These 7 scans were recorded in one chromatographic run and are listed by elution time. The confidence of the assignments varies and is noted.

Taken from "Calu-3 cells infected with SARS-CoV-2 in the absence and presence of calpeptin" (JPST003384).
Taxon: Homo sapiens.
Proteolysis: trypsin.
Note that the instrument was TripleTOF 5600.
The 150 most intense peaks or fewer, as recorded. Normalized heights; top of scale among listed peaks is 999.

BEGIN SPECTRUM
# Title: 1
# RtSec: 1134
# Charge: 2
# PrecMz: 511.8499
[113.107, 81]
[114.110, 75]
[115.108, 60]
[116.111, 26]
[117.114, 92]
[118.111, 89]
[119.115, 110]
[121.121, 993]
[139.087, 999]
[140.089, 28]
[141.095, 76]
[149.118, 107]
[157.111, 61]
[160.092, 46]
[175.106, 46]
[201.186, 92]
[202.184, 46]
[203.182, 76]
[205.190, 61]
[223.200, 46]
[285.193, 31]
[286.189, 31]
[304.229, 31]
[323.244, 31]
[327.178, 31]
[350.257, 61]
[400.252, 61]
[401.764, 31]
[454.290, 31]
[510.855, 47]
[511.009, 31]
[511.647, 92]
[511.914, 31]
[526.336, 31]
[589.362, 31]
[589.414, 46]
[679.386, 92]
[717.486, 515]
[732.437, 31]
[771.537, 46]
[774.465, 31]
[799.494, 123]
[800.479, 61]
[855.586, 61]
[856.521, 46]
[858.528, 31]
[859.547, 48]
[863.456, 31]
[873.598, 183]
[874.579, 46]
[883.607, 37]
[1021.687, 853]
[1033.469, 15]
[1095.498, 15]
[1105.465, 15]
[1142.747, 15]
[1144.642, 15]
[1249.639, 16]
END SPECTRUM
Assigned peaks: -
Putative peptide: no confident match

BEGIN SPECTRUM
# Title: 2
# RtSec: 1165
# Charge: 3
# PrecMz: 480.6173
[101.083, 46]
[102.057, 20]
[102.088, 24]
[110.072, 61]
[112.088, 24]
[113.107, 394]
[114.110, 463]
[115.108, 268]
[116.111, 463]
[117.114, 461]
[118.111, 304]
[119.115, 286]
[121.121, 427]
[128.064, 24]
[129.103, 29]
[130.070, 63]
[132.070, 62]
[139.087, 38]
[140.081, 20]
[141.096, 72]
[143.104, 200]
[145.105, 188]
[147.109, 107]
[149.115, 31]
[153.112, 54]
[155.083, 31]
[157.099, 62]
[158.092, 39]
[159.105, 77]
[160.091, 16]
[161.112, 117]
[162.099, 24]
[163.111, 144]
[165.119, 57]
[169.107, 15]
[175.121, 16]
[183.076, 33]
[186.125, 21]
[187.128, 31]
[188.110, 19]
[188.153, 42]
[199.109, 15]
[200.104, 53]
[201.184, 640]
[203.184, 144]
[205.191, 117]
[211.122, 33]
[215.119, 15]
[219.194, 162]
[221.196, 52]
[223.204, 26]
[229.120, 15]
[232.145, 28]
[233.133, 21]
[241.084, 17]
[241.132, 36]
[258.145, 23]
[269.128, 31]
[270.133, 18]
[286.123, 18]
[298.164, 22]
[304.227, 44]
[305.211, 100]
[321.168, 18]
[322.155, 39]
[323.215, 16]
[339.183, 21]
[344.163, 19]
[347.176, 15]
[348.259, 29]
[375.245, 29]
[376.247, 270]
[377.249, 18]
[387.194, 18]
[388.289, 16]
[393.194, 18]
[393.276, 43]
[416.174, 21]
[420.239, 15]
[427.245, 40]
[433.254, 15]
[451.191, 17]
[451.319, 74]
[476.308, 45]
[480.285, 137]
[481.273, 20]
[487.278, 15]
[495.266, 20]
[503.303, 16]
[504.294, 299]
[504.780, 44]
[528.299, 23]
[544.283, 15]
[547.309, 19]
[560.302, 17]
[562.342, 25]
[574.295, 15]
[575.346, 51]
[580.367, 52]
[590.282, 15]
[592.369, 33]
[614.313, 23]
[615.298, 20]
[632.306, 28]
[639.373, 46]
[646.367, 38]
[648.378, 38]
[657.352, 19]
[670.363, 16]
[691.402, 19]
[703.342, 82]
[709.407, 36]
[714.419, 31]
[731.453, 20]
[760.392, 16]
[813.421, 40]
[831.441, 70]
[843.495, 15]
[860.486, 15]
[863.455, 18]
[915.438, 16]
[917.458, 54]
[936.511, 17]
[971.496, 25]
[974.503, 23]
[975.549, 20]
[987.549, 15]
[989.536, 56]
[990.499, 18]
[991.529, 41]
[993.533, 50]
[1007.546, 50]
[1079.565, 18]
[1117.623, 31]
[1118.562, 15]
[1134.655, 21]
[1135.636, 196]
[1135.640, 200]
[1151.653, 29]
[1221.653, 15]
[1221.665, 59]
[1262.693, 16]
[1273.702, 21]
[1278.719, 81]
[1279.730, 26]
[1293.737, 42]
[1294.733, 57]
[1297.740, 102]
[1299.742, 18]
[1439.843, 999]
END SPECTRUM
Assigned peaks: 451.319 y1 +K(itraq8), 580.367 y2 +E, 709.407 y3 +E, 433.254 y4++ +R, 376.247 b1 +(itraq8)-A, 575.346 b3 +QA, 731.453 b4 +R, 860.486 b5 +E, 989.536 b6 +E, 495.266 b6++, 562.342 y2-H2O, 691.402 y3-H2O, 487.278 b2-NH3, 714.419 b4-NH3, 348.259 a1, 476.308 a2, 1439.843 precursor, 112.088 Imm-R-NH3, 113.107 reporter ion, 114.110 reporter ion, 115.108 reporter ion, 116.111 reporter ion, 117.114 reporter ion, 118.111 reporter ion, 119.115 reporter ion, 121.121 reporter ion, 377.249 b1 M+1
Putative peptide: (itraq8)-AQAREEK(itraq8) (prob. 70%)

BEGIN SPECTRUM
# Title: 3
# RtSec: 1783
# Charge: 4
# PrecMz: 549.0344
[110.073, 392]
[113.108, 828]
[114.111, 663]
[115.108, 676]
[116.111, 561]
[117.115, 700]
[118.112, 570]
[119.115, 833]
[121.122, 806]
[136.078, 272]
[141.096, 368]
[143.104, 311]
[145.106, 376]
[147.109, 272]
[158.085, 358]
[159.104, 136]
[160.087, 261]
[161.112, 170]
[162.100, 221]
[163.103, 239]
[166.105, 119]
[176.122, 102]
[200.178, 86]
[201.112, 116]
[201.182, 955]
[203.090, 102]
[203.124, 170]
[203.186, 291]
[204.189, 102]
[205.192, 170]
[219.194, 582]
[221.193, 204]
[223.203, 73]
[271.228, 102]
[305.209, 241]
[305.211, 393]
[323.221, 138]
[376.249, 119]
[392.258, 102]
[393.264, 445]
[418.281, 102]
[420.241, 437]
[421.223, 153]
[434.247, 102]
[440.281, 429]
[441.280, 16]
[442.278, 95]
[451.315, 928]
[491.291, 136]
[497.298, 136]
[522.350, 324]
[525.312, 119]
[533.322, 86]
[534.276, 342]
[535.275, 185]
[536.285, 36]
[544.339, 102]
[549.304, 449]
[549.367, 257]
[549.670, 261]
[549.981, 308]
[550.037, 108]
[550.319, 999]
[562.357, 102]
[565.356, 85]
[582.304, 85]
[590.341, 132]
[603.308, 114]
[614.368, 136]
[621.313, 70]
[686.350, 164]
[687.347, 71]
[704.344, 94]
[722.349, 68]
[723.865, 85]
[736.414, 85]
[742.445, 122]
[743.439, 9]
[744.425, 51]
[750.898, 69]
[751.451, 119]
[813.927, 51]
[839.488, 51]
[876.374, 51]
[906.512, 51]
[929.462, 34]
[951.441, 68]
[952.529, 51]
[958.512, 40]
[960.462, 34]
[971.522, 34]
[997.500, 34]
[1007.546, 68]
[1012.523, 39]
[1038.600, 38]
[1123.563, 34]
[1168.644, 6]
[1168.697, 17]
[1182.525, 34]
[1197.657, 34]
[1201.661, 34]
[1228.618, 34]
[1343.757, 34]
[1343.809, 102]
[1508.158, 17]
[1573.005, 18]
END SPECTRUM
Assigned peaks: -
Putative peptide: unknown

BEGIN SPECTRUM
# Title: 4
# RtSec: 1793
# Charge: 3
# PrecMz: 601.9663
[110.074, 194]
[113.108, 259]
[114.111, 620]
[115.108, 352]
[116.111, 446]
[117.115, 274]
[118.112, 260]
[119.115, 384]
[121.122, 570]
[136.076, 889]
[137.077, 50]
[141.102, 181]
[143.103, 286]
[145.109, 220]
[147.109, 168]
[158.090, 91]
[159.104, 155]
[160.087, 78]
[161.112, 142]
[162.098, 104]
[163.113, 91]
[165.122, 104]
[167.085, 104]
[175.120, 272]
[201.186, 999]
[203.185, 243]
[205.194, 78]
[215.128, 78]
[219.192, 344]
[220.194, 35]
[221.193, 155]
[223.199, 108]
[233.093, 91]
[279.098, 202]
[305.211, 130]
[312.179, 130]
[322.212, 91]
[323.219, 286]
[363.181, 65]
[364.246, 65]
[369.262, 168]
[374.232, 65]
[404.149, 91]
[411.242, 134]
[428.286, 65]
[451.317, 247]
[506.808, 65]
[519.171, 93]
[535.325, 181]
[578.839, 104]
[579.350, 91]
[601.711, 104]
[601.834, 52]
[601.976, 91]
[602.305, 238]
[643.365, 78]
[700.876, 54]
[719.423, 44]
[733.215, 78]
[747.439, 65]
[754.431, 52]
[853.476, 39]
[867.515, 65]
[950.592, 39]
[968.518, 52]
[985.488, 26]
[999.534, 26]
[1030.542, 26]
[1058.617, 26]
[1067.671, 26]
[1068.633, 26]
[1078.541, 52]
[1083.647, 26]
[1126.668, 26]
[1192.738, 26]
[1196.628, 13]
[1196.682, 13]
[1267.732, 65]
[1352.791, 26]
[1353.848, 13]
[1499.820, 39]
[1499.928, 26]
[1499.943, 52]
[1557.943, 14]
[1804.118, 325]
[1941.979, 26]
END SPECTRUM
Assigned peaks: -
Putative peptide: not identified

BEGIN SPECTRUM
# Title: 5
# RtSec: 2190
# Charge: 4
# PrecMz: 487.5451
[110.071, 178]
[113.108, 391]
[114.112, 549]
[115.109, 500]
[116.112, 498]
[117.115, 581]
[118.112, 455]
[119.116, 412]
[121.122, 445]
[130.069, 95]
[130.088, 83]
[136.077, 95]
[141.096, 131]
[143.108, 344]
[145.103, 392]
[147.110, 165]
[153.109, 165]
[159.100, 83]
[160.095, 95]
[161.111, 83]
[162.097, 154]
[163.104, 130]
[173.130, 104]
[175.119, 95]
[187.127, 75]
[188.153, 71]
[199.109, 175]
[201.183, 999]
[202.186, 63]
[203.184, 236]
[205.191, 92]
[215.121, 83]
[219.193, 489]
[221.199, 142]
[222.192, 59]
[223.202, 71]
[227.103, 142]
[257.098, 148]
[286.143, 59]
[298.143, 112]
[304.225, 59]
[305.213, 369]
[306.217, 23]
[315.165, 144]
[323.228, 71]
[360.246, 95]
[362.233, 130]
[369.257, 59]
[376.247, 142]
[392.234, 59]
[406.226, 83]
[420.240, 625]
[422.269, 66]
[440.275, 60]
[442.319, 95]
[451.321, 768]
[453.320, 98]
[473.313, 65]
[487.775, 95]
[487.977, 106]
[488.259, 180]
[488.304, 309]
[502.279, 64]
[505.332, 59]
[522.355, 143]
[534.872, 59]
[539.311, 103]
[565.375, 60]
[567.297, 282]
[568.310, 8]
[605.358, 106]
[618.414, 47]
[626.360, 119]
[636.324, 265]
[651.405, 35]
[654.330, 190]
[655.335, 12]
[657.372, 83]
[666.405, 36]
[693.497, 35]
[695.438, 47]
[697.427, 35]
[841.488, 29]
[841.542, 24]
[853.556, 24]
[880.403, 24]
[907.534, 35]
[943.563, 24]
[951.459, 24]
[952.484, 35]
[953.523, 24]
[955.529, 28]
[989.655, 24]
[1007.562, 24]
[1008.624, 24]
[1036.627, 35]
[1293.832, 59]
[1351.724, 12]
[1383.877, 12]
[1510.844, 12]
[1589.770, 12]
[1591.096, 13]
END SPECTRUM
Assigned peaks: 451.321 y1 +K(itraq8), 442.319 y2++ +K(itraq8), 1293.832 y6, 420.240 b1 +(itraq8)-D, 567.297 b2 +F, 654.330 b3 +S, 951.459 b6 +PEA, 636.324 b3-H2O, 539.311 a2, 305.213 cleaved tag, 113.108 reporter ion, 114.112 reporter ion, 115.109 reporter ion, 116.112 reporter ion, 117.115 reporter ion, 118.112 reporter ion, 119.116 reporter ion, 121.122 reporter ion, 306.217 cleaved tag M+1, 655.335 b3 M+1
Putative peptide: (itraq8)-DFSPEALK(itraq8)K(itraq8) (prob. 70%)

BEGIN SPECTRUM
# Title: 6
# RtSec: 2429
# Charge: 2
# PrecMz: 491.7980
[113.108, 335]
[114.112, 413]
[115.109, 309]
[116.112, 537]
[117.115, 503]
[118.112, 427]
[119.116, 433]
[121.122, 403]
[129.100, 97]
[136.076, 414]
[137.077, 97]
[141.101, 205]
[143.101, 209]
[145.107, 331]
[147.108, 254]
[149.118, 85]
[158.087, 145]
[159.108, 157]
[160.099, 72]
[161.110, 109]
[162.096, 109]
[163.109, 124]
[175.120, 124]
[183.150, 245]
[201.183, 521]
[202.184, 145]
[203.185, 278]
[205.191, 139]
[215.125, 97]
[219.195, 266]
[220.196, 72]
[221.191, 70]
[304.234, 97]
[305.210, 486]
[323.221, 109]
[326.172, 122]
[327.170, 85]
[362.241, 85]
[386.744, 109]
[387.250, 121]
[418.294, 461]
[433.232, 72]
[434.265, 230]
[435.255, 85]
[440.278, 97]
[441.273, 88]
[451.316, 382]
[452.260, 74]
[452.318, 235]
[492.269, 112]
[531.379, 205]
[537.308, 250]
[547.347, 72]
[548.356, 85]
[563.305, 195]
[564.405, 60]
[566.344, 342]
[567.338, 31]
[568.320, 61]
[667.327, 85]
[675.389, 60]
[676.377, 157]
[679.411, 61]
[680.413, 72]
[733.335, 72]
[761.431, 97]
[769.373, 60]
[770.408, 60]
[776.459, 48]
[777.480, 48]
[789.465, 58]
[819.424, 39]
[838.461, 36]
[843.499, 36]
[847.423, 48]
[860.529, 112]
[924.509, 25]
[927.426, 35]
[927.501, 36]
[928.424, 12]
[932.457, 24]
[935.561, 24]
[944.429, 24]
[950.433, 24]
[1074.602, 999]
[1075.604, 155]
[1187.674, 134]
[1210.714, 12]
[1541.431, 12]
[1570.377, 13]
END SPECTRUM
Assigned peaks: -
Putative peptide: unknown

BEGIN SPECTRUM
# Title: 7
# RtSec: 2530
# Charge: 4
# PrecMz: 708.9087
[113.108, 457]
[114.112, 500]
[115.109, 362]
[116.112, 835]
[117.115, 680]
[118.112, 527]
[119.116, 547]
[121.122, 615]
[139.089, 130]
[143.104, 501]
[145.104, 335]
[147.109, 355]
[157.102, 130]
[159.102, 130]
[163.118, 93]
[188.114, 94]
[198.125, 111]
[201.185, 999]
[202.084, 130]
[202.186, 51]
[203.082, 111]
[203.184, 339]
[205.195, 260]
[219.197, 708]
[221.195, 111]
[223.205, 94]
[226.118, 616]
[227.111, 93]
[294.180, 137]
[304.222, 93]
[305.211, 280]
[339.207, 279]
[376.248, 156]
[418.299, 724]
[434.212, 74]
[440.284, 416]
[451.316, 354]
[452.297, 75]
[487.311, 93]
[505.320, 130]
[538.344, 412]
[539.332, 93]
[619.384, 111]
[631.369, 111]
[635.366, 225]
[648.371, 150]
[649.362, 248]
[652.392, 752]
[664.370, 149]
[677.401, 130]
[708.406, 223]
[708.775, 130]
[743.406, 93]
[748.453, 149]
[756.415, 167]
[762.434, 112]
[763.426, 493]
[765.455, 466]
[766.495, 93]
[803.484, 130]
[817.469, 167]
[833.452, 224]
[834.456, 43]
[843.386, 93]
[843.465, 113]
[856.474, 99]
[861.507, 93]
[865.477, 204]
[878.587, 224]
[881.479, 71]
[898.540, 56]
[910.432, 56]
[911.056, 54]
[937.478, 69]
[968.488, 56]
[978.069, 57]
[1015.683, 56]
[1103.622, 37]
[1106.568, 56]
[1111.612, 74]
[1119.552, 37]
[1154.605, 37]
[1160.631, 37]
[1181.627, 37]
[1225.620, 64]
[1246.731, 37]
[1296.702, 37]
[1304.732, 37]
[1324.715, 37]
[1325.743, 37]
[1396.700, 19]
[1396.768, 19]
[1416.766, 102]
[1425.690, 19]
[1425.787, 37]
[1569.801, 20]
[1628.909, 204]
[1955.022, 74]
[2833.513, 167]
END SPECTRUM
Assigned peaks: -
Putative peptide: unidentified